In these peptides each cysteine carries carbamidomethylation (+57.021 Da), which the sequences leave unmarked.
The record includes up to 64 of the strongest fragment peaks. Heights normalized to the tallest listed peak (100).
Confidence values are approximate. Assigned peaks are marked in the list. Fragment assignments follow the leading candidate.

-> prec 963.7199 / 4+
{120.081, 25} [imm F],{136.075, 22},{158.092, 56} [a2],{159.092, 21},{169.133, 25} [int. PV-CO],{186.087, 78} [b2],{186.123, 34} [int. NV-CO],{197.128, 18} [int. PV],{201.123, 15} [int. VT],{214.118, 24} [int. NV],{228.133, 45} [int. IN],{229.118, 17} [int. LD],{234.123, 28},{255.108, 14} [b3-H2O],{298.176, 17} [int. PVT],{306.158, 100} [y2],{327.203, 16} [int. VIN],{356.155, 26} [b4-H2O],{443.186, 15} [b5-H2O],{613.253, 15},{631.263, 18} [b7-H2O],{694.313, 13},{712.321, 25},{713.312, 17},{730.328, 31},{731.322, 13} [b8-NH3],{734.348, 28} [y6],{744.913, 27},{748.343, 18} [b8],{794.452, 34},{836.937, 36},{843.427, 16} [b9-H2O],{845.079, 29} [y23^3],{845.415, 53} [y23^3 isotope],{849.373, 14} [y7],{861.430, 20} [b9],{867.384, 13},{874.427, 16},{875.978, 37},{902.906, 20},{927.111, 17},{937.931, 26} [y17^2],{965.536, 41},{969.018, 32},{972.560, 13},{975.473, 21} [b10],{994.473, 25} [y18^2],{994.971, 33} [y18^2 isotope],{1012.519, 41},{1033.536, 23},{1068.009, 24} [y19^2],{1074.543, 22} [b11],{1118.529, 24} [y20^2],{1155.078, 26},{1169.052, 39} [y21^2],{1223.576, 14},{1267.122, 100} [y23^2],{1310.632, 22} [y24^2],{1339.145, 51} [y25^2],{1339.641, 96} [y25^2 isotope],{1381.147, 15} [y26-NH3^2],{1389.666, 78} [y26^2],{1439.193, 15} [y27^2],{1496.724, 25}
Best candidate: NASTSTSVINVTGSPVTTFLAASTHDDKSLDEAIDMR (probable, 90%)
Molecular formula: C161H263N45O62S | Monoisotopic mass: 3850.8531 Da | Mass error: -0.7 ppm | Share of listed intensity explained: 69% | Cleavages seen: 16 of 36 | Protein match: E3 ubiquitin-protein ligase MSL2 (MSL2, Q9HCI7) | Residues whose order the peaks leave open: N1-A2, S3-V8, P15-V16, A21-L30, E32-D35, M36-R37

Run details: This one is from Homo sapiens. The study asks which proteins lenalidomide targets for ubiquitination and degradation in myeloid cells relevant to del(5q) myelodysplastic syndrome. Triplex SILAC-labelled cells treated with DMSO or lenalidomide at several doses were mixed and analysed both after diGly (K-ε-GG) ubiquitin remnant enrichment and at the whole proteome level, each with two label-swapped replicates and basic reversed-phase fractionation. Experimental condition: extract: whole proteome; method: triplex SILAC (light/medium/heavy), basic reversed-phase fractionation, Q Exactive; silac mix: light lenalidomide 1 uM, medium lenalidomide 10 uM, heavy DMSO; fraction: 15. Protein digestion was performed with trypsin. Which fragmentation method? HCD.